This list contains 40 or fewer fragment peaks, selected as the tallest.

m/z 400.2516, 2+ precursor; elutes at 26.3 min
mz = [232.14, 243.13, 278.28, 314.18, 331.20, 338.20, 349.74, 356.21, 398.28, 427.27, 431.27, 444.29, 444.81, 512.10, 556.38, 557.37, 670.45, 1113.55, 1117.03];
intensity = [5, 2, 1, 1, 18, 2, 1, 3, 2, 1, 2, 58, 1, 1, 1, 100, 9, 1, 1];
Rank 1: EIIVGLR
Match confidence: confident, 98%
Elemental formula: C36H66N10O10
Calculated monoisotopic mass: 798.4963 Da
Mass error: -9.6 ppm
Cleavages seen: 3 of 6
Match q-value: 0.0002
Protein: ATP-dependent DNA helicase PIF1 (PIF1, A0A9W4UE87)
Location: 403-409
Species: Periconia digitata
Neutral mass: 798.489 Da
Residues whose order the peaks leave open: V4-R7
Peak annotations:
444.29  y4
557.37  y5
670.45  y6
243.13  b2
356.21  b3
338.20  b3-H2O

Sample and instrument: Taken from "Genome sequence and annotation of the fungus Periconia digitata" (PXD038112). Derived from Periconia digitata. Sample details: strain: Y3 (CNCM I-4278); material: mycelium. The protein sample was treated with trypsin for digestion. Mass spectrometer used: timsTOF Pro.